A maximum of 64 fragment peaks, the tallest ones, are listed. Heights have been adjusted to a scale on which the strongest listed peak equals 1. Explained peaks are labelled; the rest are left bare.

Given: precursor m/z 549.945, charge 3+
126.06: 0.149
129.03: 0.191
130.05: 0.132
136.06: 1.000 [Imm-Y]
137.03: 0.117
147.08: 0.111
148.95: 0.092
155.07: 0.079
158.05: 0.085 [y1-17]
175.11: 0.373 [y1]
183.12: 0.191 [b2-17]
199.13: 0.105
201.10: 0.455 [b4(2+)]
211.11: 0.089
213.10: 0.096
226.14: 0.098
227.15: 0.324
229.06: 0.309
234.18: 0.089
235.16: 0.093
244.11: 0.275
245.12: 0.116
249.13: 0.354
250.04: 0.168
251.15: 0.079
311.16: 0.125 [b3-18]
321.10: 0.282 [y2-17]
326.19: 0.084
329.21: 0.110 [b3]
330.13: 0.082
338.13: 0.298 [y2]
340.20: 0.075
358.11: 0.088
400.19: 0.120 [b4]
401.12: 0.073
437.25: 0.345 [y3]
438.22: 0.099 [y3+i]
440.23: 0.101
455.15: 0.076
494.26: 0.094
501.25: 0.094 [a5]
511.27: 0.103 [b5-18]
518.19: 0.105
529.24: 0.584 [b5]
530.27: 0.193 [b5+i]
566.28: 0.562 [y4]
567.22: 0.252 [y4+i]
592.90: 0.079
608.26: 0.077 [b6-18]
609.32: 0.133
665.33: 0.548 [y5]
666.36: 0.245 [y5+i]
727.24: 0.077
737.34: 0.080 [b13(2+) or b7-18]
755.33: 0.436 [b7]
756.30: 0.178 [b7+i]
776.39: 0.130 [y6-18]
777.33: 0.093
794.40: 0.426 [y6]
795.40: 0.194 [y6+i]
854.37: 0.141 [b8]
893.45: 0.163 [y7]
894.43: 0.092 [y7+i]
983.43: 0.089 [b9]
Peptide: KAEAEPEVEVEVYR
Est. probability: 0.99
PTMs: none; Chemical formula: C72H114N18O26; Share of listed intensity explained: 66%; Cleavages seen: 10 of 13; Neutral mass: 1646.813 Da; Order not fixed by the main ion series: K1-E3, P6-E7

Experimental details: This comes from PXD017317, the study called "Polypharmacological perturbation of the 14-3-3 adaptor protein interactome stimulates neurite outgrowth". Sample: Rattus norvegicus. The sample: material: cortical neuron lysate; time: 7 days in vitro; extract: GST-14-3-3 epsilon pull-down. Proteins were subjected to digestion with trypsin. For these measurements the instrument was Orbitrap Fusion. Fragments were measured at unit resolution, so match them within 0.5 m/z.